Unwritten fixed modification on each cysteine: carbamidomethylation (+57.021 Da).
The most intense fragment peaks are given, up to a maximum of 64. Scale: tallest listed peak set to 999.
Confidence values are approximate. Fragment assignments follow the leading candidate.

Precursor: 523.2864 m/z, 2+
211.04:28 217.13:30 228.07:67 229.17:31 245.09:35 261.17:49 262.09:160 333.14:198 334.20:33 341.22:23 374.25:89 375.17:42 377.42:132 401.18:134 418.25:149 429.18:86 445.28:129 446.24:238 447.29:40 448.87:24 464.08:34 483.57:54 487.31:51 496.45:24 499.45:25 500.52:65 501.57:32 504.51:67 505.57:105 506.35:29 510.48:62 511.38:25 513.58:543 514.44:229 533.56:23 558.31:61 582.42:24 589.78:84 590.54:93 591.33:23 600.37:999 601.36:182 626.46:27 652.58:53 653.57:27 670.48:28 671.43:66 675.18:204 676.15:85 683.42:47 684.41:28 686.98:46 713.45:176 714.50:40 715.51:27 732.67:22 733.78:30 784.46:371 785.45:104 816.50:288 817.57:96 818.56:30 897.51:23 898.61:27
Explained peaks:
mz,ion
262.09,y2 or b2
333.14,b3
418.25,a4
429.18,b4-NH3
446.24,b4
447.29,b4 isotope
582.42,y5-H2O
600.37,y5
601.36,y5 isotope
671.43,b6
713.45,y6
714.50,y6 isotope
784.46,y7
785.45,y7 isotope
Assignment: FNAIPQIDK, probability 99%
PTMs: none; Matched intensity: 44%; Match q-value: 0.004; Protein: Aspartate-semialdehyde dehydrogenase (asd, Q04797); Protein positions: 201-209; Cleavage: one end was not made by the enzyme

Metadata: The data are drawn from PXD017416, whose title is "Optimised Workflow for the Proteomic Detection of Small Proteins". Sampled organism(s): Bacillus subtilis subsp. subtilis str. 168. Conditions of this sample: strain: 168 trp+; material: cells (intracellular proteins); extract: Lys-C digest; method: LTQ Orbitrap Elite, CID. Fragmentation = CID. The fragment scans are low resolution (about ±0.5 m/z).